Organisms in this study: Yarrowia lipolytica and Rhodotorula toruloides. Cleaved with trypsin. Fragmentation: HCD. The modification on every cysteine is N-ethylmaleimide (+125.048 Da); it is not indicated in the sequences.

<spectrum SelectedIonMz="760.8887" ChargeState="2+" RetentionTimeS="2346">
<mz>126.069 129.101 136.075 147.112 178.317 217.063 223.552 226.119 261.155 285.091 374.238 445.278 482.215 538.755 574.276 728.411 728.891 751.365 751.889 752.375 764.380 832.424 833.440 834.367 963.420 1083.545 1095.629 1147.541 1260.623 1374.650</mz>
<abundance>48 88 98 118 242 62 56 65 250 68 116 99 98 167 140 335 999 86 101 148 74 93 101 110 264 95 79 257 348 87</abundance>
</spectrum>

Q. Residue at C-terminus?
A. K, that is, lysine.

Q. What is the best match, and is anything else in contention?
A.
1. RQM[Oxidation]SDTVELALNK | secure

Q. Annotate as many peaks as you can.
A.
| m/z | ion |
|---|---|
| 728.891 | precursor-CH4SO++ |
| 1260.623 | b11+ |
| 963.420 | b8+ |
| 1147.541 | b10+ |
| 261.155 | y2+ |
| 538.755 | b9++ |
| 752.375 | precursor-NH3++ |
| 574.276 | b10++ |
| 147.112 | y1+ |
| 374.238 | y3+ |
| 834.367 | b7+ |
| 751.889 | precursor-H2O++ |
| 445.278 | y4+ |
| 482.215 | b8++ |
| 1083.545 | b10-CH4SO+ |
| 129.101 | y1-H2O+ |
| 1374.650 | b12+ |

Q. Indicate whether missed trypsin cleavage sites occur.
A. n = 1; after R1.